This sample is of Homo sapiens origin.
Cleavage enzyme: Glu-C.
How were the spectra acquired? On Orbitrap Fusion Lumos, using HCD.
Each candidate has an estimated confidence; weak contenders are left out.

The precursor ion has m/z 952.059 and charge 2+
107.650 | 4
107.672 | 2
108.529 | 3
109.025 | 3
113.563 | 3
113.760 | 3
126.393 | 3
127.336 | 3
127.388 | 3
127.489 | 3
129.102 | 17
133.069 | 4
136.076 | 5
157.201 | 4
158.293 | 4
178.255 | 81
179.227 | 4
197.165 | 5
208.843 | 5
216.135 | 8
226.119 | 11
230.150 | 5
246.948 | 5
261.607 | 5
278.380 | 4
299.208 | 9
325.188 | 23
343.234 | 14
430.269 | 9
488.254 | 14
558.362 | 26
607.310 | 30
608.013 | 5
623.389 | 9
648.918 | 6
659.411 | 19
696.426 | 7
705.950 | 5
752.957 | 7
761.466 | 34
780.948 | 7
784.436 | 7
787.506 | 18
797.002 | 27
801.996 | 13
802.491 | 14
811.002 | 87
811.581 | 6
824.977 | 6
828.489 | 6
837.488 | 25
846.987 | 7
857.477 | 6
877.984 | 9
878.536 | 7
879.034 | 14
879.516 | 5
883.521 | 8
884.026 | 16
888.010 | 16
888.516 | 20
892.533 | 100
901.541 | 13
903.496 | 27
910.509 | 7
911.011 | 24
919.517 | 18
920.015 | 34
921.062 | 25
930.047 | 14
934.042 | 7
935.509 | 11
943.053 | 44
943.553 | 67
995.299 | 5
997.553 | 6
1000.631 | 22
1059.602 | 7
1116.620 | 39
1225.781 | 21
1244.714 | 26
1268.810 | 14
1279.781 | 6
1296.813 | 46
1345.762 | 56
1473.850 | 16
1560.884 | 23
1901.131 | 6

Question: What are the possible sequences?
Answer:
- KTISKTKGRPKAPQVYT | 99%

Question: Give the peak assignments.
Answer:
607.310,y5
903.496,y8
1059.602,y9
1116.620,y10
1244.714,y11
1345.762,y12
1473.850,y13
1560.884,y14
780.948,y14²⁺
837.488,y15²⁺
888.010,y16²⁺
230.150,b2
343.234,b3
430.269,b4
558.362,b5
659.411,b6
787.506,b7
1000.631,b9
1225.781,b11
1296.813,b12
761.466,b14²⁺
811.002,b15²⁺
892.533,b16²⁺
828.489,y15-H2O²⁺
1279.781,b12-NH3
752.957,b14-NH3²⁺
801.996,b15-H2O²⁺
802.491,b15-NH3²⁺
883.521,b16-H2O²⁺
884.026,b16-NH3²⁺
943.053,precursor-H2O²⁺
943.553,precursor-NH3²⁺
216.135,internal-SK
226.119,internal-PQ
325.188,internal-PQV
488.254,internal-PQVY
136.076,immonium Y
888.516,y16²⁺ 13C

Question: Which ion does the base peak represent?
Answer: The peak at m/z 892.533 comes from b16²⁺, that is, the first 16 residues (KTISKTKGRPKAPQVY), charge 2+.

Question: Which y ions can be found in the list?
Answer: y5, y8, y9, y10, y11, y12, y13, y14, y15 and y16.

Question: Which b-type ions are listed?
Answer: b2, b3, b4, b5, b6, b7, b9, b11, b12, b14, b15 and b16.

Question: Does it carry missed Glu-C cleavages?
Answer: No site was missed.